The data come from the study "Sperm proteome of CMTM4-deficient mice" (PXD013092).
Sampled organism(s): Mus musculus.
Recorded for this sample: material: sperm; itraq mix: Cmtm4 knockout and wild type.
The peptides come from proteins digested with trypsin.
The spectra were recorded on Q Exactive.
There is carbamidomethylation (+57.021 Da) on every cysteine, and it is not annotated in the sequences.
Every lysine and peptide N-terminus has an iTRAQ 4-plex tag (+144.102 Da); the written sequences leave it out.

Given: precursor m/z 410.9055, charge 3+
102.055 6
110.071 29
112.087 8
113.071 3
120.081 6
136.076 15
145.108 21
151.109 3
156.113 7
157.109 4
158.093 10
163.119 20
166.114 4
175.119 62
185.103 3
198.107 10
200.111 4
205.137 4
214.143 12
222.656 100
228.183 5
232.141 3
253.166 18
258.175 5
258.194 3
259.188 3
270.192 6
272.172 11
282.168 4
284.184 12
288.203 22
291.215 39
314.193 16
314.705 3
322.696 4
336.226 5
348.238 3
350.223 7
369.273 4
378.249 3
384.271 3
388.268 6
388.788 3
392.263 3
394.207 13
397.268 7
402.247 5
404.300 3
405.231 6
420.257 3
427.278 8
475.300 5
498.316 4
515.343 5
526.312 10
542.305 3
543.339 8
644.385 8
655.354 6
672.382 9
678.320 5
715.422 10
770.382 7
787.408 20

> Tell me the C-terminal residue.
Arginine (R).

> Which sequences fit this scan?
RLEEDLRR (prob. 0.99)

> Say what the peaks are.
mz,ion
175.119,y1 +R
166.114,y2++ +R
222.656,y3++ +L
151.109,b1++ +R
543.339,b3 +LE
272.172,b3++
672.382,b4 +E
787.408,b5 +D
394.207,b5++
157.109,y1-H2O
158.093,y1-NH3
314.193,y2-NH3
427.278,y3-NH3
214.143,y3-NH3++
542.305,y4-NH3
397.268,b2-NH3
526.312,b3-NH3
655.354,b4-NH3
770.382,b5-NH3
515.343,a3
644.385,a4
405.231,parent-NH3+++
270.192,internal-LR
102.055,E immonium
112.087,R-NH3 immonium
145.108,whole tag

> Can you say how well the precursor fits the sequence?
m/z (calc) = 410.9060; error = -1.3 ppm.

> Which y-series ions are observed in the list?
y1, y2 and y3.

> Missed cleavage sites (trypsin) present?
Cleavage did not occur after R1 and R7; the total is 2.

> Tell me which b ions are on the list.
b1, b3, b4 and b5.